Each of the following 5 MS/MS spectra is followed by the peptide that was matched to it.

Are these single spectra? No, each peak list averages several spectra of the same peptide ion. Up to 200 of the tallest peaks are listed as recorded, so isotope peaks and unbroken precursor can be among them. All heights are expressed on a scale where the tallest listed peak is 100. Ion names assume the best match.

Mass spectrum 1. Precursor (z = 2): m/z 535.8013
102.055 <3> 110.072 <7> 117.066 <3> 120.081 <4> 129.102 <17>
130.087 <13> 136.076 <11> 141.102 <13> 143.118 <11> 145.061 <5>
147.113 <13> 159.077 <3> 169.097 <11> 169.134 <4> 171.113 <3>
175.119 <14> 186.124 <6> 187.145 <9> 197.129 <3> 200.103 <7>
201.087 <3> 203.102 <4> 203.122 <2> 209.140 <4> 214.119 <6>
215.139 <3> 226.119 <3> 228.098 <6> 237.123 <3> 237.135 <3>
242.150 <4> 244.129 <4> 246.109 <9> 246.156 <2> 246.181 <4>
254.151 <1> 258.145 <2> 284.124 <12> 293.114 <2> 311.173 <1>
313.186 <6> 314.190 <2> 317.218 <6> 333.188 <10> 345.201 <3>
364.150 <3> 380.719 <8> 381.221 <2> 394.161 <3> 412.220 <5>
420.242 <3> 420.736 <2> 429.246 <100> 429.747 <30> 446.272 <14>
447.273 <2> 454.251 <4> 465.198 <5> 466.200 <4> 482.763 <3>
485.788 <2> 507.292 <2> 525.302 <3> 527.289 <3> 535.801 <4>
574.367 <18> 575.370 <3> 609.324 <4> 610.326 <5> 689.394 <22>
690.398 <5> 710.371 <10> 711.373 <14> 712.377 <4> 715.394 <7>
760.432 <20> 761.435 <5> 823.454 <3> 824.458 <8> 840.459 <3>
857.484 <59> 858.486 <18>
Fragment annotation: 141.102 = internal PA-CO, 159.077 = internal SA, 169.097 = internal PA, 175.119 = y1, 186.124 = a2, 214.119 = b2, 244.129 = internal DK, 246.156 = y2, 284.124 = internal PAD, 311.173 = b3, 333.188 = y3, 345.201 = y6(2+), 380.719 = y7(2+), 381.221 = y7(2+)+i, 412.220 = internal PADK, 420.242 = y8-H2O(2+), 420.736 = y8-NH3(2+), 429.246 = y8(2+), 429.747 = y8(2+)+i, 446.272 = y4, 447.273 = y4+i, 485.788 = y9(2+), 525.302 = internal PADKI, 527.289 = prec-NH3(2+), 535.801 = prec(2+), 574.367 = y5, 575.370 = y5+i, 689.394 = y6, 690.398 = y6+i, 760.432 = y7, 761.435 = y7+i, 840.459 = y8-NH3, 857.484 = y8, 858.486 = y8+i
Best candidate: (carb)-GIPADKISAR - 0.99

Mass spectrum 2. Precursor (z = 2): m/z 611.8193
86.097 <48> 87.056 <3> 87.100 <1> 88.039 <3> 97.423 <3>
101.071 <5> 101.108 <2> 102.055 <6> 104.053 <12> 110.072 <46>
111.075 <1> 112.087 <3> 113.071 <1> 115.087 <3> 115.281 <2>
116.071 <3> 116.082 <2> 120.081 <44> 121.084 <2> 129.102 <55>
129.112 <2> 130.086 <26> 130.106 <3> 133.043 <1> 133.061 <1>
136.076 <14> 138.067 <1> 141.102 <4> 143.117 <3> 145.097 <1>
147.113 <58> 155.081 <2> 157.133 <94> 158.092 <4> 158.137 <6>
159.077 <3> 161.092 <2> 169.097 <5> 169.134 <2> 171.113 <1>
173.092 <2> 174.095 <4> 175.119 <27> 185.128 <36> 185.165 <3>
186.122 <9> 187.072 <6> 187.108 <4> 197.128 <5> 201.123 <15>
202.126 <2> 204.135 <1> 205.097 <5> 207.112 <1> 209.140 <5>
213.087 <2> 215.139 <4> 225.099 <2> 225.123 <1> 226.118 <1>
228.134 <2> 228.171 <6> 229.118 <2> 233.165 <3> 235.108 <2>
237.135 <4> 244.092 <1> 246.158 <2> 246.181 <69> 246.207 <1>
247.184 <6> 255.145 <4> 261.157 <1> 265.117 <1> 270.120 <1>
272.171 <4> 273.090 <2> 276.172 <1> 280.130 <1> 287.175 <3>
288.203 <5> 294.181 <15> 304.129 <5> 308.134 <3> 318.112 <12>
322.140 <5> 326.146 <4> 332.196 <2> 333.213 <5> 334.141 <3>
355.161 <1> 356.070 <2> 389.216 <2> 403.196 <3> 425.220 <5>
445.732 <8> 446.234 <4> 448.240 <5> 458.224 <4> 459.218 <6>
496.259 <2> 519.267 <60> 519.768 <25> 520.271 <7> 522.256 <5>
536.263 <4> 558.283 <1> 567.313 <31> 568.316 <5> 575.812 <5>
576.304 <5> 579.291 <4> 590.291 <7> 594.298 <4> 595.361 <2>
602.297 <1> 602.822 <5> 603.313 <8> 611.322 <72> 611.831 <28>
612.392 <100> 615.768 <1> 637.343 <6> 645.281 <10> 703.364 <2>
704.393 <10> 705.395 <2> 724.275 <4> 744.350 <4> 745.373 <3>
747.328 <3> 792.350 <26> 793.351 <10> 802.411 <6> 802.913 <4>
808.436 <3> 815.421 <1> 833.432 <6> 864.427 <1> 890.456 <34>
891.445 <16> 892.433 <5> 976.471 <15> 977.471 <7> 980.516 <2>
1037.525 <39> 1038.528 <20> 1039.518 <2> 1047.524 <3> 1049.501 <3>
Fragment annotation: 86.097 = imm. L/I, 87.100 = imm. L/I+i, 88.039 = imm. D, 101.108 = imm. K, 102.055 = imm. E, 120.081 = imm. F, 121.084 = imm. F+i, 129.102 = y1-H2O, 130.086 = y1-NH3, 130.106 = y1-H2O+i, 147.113 = y1, 157.133 = a2, 158.137 = a2+i, 159.077 = internal AS, 185.128 = b2, 187.072 = internal GE, 205.097 = internal FG, 228.171 = y2-H2O, 233.165 = internal IF-CO, 246.181 = y2, 247.184 = y2+i, 261.157 = internal IF, 332.196 = b3, 334.141 = internal FGE, 389.216 = b4, 448.240 = y4, 576.304 = y10(2+), 891.445 = y8
Best candidate: AIFGEK(cm)ASDVK - 0.98

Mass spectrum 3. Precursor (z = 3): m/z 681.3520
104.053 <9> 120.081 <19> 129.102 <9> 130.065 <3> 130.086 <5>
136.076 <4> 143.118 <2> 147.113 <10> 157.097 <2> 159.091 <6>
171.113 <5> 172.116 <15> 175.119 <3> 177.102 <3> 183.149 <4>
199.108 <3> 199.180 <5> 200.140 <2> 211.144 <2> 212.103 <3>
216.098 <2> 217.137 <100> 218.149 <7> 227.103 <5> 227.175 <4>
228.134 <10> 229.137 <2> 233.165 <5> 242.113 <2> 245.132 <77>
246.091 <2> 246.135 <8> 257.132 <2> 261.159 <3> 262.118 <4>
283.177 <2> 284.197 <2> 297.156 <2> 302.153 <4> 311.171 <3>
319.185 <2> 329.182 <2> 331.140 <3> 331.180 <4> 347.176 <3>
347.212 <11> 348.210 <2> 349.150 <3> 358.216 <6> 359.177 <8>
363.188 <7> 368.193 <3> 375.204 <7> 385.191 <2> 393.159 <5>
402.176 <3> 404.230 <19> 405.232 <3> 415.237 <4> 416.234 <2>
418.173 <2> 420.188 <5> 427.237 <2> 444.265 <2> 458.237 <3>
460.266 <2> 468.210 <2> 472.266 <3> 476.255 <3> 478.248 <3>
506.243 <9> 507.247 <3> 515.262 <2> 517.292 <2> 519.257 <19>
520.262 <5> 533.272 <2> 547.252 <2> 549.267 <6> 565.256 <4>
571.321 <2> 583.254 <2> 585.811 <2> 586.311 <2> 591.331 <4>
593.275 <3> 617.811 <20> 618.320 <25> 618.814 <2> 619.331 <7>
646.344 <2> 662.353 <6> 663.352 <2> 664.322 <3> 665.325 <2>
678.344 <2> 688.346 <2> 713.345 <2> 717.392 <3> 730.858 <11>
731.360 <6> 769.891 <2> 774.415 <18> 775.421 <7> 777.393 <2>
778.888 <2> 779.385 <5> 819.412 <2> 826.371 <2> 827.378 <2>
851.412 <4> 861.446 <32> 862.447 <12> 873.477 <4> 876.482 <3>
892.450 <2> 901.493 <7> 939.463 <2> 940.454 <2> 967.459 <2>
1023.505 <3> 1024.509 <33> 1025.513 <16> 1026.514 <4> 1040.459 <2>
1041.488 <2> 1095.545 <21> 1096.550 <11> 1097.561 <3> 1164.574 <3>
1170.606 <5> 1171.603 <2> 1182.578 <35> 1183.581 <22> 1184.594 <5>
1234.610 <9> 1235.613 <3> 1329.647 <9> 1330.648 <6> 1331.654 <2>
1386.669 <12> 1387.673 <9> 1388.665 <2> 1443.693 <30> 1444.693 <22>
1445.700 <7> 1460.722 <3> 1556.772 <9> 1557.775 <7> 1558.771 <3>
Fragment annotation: 104.053 = imm. M, 120.081 = imm. F, 129.102 = y1-H2O, 130.086 = y1-NH3, 136.076 = imm. Y, 147.113 = y1, 159.091 = imm. W, 200.140 = y2-H2O, 218.149 = y2, 228.134 = internal IGG, 229.137 = internal IGG+i, 262.118 = internal GGF, 284.197 = internal IIG, 349.150 = internal GGFS, 375.204 = internal IGGF, 404.230 = y3, 405.232 = y3+i, 519.257 = y4, 520.262 = y4+i, 618.320 = y5, 619.331 = y5+i, 713.345 = y14-H2O(2+), 717.392 = y6, 769.891 = y15-H2O(2+), 774.415 = y7, 775.421 = y7+i, 778.888 = y15(2+), 861.446 = y8, 862.447 = y8+i, 939.463 = b18-H2O(2+), 1024.509 = y9, 1025.513 = y9+i, 1026.514 = y9+2i, 1095.545 = y10, 1096.550 = y10+i, 1097.561 = y10+2i, 1164.574 = b11-NH3, 1182.578 = y11, 1183.581 = y11+i, 1184.594 = y11+2i, 1329.647 = y12, 1330.648 = y12+i, 1331.654 = y12+2i, 1386.669 = y13, 1387.673 = y13+i, 1388.665 = y13+2i, 1443.693 = y14, 1444.693 = y14+i, 1445.700 = y14+2i, 1556.772 = y15, 1557.775 = y15+i, 1558.771 = y15+2i
Best candidate: PKM(ox)IIGGFSAYSGVVDWAK - 0.98

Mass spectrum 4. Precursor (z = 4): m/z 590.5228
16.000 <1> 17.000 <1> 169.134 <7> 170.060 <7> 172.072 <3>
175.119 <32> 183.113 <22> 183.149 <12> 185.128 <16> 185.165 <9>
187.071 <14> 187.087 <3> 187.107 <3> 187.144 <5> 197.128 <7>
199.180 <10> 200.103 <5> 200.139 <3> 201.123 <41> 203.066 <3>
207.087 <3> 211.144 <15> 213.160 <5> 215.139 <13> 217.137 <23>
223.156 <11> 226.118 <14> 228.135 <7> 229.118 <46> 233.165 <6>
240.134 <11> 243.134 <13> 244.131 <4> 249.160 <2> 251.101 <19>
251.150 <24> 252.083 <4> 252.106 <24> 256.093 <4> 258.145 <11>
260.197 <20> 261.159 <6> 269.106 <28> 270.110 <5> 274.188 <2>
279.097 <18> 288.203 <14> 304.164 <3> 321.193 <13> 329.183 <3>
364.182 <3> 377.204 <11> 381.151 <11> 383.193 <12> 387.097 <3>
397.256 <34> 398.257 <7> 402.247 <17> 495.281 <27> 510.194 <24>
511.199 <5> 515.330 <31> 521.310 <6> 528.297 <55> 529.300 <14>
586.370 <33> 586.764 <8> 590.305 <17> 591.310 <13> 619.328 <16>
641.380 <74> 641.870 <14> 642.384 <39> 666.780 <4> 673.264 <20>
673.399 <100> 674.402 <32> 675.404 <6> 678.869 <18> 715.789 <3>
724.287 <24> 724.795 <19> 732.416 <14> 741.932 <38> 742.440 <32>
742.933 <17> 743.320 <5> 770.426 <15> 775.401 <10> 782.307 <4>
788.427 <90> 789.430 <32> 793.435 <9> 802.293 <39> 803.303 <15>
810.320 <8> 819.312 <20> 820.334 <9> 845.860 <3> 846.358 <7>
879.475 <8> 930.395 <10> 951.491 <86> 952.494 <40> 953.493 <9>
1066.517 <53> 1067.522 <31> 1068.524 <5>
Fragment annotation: 252.106 = b2, 260.197 = y2, 321.193 = y5(2+), 381.151 = b3, 397.256 = y3, 398.257 = y3+i, 495.281 = internal IMHL, 510.194 = b4, 511.199 = b4+i, 528.297 = y4, 529.300 = y4+i, 586.764 = b9(2+), 641.380 = y5, 642.384 = y5+i, 666.780 = b11(2+), 673.264 = b5, 724.287 = b12(2+), 724.795 = b12(2+)+i, 802.293 = b6, 803.303 = b6+i, 810.320 = b14(2+), 930.395 = b7
Best candidate: HNEEYEKIEGCDDGVIMHLK - 0.99

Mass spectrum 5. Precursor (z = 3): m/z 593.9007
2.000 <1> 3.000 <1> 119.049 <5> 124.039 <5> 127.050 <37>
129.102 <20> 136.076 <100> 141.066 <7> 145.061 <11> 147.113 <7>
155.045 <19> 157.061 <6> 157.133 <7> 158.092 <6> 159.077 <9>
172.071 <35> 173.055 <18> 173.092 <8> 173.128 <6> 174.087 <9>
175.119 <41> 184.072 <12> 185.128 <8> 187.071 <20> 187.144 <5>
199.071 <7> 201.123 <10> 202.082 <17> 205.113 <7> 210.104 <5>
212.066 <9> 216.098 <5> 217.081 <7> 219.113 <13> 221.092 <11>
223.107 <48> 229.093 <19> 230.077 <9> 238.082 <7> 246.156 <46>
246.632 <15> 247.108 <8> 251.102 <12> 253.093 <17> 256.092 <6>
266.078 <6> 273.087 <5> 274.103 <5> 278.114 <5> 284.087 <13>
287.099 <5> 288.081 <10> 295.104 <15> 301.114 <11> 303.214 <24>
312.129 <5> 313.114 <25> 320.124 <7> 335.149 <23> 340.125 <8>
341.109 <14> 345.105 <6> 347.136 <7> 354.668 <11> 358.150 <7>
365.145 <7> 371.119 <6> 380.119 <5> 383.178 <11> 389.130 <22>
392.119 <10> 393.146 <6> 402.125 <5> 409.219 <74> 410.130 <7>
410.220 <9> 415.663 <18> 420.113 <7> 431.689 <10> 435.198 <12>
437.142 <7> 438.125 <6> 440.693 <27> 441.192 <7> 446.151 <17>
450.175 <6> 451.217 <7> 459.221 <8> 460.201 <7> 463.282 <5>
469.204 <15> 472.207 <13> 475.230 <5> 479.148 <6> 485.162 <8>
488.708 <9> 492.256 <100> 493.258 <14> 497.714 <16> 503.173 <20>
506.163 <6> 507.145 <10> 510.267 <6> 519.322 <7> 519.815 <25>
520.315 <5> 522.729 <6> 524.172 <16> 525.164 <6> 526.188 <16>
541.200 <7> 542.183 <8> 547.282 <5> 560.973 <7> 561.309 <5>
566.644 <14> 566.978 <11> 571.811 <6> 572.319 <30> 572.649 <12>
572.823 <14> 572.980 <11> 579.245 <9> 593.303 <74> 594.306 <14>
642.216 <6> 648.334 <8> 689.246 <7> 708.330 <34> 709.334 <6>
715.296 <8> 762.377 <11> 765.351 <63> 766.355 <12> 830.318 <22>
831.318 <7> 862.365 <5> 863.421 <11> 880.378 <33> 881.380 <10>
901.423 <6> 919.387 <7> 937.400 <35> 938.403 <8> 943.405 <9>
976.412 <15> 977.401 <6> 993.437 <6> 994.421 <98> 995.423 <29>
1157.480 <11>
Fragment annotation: 136.076 = imm. Y, 155.045 = b2-NH3, 158.092 = y1-NH3, 172.071 = b2, 175.119 = y1, 205.113 = y3(2+), 212.066 = b3-NH3, 229.093 = b3, 246.156 = y2, 246.632 = y4-H2O(2+), 278.114 = internal YGG, 287.099 = internal NGD, 301.114 = internal NGE, 340.125 = b4-H2O, 341.109 = b4-NH3, 365.145 = internal SYGG, 389.130 = internal GEDS, 409.219 = y3, 410.220 = y3+i, 492.256 = y4-H2O, 493.258 = y4-H2O+i, 510.267 = y4, 542.183 = b6-H2O, 593.303 = y5-CH4SO, 594.306 = y5-CH4SO+i, 708.330 = y6-CH4SO, 709.334 = y6-CH4SO+i, 765.351 = y7-CH4SO, 766.355 = y7-CH4SO+i, 993.437 = y10-CH4SO
Best candidate: GNGEDSYGGNGDM(ox)TYAR - 0.90

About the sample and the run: The sample under study is from Escherichia coli. Frag. method: HCD.